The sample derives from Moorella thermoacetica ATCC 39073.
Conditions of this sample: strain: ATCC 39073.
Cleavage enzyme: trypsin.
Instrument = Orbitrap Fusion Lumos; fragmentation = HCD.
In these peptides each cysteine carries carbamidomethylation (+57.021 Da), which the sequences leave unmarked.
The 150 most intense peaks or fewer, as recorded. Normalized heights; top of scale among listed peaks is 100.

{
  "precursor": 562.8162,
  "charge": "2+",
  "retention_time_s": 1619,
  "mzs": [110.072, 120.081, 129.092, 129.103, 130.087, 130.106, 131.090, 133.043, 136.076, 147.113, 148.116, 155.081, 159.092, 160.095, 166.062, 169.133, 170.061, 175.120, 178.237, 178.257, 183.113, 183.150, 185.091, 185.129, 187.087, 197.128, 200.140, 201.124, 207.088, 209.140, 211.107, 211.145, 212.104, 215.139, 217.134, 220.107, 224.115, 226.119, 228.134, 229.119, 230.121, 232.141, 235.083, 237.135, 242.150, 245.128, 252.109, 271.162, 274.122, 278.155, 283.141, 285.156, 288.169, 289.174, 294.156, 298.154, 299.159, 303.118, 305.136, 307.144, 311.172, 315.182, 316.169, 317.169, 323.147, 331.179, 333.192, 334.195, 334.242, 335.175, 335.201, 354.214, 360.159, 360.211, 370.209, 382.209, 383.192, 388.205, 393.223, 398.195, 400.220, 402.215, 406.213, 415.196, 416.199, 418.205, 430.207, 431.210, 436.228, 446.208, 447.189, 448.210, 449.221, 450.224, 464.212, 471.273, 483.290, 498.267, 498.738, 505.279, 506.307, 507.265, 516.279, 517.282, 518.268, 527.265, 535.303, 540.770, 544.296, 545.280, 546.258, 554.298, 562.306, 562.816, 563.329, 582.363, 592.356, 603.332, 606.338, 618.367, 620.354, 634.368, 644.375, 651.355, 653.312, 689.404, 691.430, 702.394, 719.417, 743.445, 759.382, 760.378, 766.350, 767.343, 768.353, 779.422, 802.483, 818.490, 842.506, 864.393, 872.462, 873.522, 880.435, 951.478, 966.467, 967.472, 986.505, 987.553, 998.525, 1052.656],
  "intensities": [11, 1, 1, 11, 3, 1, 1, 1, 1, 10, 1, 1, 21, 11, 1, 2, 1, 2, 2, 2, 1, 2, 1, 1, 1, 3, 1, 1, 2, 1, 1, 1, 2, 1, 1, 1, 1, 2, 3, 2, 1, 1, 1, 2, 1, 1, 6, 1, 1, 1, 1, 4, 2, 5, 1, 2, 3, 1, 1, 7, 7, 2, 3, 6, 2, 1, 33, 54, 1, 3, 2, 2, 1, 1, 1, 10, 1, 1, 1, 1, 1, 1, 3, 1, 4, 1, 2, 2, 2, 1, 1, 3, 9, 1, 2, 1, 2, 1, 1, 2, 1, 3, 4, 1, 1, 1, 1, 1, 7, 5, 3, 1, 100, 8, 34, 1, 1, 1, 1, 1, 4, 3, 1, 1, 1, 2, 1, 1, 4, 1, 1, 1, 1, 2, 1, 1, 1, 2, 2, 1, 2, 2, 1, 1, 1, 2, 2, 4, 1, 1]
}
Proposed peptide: HNAIAIVVCK (prob. 0.99)
Modifications: only the fixed ones | Monoisotopic mass: 1123.6172 Da | Mass error: +0.6 ppm | Share of listed intensity explained: 19% | Backbone bonds with an ion: 9 of 9 | Protein: SLH domain-containing protein (Moth_0320, Q2RLN5) | Order taken from the database: none
Marked peaks: imm H 110.072, y1-18 129.103, y1-17 130.087, y1-18 13C 130.106, y1-17 13C 131.090, imm C(cam) 133.043, y1 147.113, y1 13C 148.116, a2 224.115, b2-17 235.083, b5-18^2+ 245.128, b2 252.109, b3-18 305.136, y2 307.144, b3 323.147, b7^2+ 360.211, NAIA internal 370.209, y3-18 388.205, y3 406.213, b4 436.228, y4 505.279, b5 507.265, parent-17^2+ 554.298, parent^2+ 562.816, a6 592.356, b6-17 603.332, y5 618.367, b6 620.354, y6 689.404, a7 691.430, b7-17 702.394, b7 719.417, y7 802.483, b8 818.490, y8 873.522, y9 987.553
Further peaks fit a co-eluting peptide: VHGVIQPIVVKPAGSGK [z=3] - b2 237.135, b3 294.156, b4 393.223, b5 506.307, y6 516.279, b6 634.368, y7 644.375, y8 743.445, y9 842.506